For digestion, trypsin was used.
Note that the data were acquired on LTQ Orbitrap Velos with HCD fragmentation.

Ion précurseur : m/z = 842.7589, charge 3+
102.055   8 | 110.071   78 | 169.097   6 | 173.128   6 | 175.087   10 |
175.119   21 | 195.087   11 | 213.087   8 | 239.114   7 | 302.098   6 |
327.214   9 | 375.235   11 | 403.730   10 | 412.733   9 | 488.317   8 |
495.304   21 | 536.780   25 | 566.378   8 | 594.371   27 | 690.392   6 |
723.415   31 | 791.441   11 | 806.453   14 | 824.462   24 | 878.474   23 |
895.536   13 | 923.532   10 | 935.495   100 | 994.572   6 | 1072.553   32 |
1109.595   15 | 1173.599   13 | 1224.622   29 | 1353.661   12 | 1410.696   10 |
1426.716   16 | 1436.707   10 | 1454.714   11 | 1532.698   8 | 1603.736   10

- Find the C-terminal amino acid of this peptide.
  R, arginine.

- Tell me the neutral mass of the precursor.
  The m/z less the proton mass (1.00728), all multiplied by 3, is 2525.255 Da.

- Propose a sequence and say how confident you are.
  RVAPAVETVADDETHGSTW(+15.99)ISLR
Probability: 90%

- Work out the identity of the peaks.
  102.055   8 imm E | 110.071   78 imm H | 169.097   6 int(AP) | 173.128   6 n/a | 175.087   10 n/a |
175.119   21 y1 | 195.087   11 int(HG) | 213.087   8 n/a | 239.114   7 int(TH) | 302.098   6 int(ADD) |
327.214   9 b3 | 375.235   11 y3 | 403.730   10 b8-H2O++ | 412.733   9 b8++ | 488.317   8 y4 |
495.304   21 b5 | 536.780   25 y9++ | 566.378   8 a6 | 594.371   27 b6 | 690.392   6 y5 |
723.415   31 b7 | 791.441   11 y6 | 806.453   14 b8-H2O | 824.462   24 b8 | 878.474   23 y7 |
895.536   13 a9 | 923.532   10 b9 | 935.495   100 y8 | 994.572   6 b10 | 1072.553   32 y9 |
1109.595   15 b11 | 1173.599   13 y10 | 1224.622   29 b12 | 1353.661   12 b13 | 1410.696   10 n/a |
1426.716   16 a14 | 1436.707   10 b14-H2O | 1454.714   11 b14 | 1532.698   8 y13 | 1603.736   10 y14

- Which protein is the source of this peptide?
  NUDIX domain-containing protein (JK351_12485, A0A8T5C3S2), residues 128 to 150.

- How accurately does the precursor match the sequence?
  The error is +1.5 ppm relative to the theoretical m/z of 842.7576.